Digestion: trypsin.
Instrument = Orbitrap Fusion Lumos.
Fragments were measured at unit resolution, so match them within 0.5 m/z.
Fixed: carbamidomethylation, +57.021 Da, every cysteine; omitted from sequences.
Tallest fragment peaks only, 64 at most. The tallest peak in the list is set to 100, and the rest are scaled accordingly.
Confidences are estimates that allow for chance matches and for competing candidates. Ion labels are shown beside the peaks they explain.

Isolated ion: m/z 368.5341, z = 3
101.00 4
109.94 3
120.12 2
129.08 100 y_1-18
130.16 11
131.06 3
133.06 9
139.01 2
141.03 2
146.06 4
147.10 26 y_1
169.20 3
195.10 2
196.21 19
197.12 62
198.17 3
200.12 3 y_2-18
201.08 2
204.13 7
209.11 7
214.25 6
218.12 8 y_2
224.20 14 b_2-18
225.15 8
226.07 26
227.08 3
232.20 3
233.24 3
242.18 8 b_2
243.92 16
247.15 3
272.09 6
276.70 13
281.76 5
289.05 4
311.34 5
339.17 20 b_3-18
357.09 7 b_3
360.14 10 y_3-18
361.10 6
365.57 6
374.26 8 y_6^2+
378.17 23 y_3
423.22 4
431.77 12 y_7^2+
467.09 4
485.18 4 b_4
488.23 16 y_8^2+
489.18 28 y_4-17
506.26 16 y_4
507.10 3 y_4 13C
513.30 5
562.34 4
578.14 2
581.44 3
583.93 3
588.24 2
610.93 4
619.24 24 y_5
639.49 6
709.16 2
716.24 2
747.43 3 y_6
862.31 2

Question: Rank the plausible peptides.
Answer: QIDKIQCAK (firm)

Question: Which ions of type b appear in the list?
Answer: b2, b3 and b4.

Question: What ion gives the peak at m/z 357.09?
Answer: m/z 357.09 is identified as b_3, representing the first 3 residues (QID), charge 1+.

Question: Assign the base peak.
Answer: The peak at m/z 129.08 belongs to y_1-18, i.e. the last residue (K), charge 1+ after loss of water.